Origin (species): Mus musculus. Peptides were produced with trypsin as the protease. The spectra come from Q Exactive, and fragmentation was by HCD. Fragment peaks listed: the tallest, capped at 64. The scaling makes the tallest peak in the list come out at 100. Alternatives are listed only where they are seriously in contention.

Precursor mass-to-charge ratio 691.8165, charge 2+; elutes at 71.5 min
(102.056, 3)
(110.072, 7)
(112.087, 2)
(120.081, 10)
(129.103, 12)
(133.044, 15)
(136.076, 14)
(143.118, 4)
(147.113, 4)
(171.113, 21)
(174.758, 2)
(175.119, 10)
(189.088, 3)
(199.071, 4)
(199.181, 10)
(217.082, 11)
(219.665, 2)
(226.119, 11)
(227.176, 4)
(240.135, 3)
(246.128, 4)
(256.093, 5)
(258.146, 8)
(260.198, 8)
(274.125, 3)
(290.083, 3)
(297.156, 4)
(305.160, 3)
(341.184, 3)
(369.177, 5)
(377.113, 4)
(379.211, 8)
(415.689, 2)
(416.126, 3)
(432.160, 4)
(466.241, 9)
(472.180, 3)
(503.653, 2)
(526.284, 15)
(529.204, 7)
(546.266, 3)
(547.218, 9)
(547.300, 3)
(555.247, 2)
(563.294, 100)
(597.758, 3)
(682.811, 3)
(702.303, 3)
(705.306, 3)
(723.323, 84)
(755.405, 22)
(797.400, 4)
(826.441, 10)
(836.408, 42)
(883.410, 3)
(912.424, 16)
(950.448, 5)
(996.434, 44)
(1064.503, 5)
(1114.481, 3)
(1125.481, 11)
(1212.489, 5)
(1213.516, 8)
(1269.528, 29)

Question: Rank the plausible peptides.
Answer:
1) IGSEC[+57.0215]LC[+57.0215]PSGFR [very high, 99%]

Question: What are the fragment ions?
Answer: 102.056 = imm(E), 112.087 = imm(R-NH3), 120.081 = imm(F), 133.044 = imm(C(cam)), 143.118 = a2, 171.113 = b2, 175.119 = y1, 189.088 = internal SE-CO, 199.071 = internal SE-H2O, 217.082 = internal SE, 240.135 = b3-H2O, 258.146 = b3, 290.083 = internal EC[+57.0215], 305.160 = y2-NH3, 369.177 = b4-H2O, 377.113 = internal SEC[+57.0215], 379.211 = y3, 466.241 = y4, 529.204 = b5-H2O, 546.266 = y5-NH3, 547.218 = b5, 563.294 = y5, 597.758 = y10-H2O 2+, 682.811 = prec-H2O 2+, 705.306 = y6-H2O, 723.323 = y6, 836.408 = y7, 996.434 = y8, 1125.481 = y9, 1269.528 = y11

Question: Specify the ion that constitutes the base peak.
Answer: The identity of the m/z 563.294 peak is y5: the last 5 residues (PSGFR), charge 1+.

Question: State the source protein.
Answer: Low-density lipoprotein receptor (Ldlr, P35951), residues 335 to 346.

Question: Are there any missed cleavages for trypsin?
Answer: None present.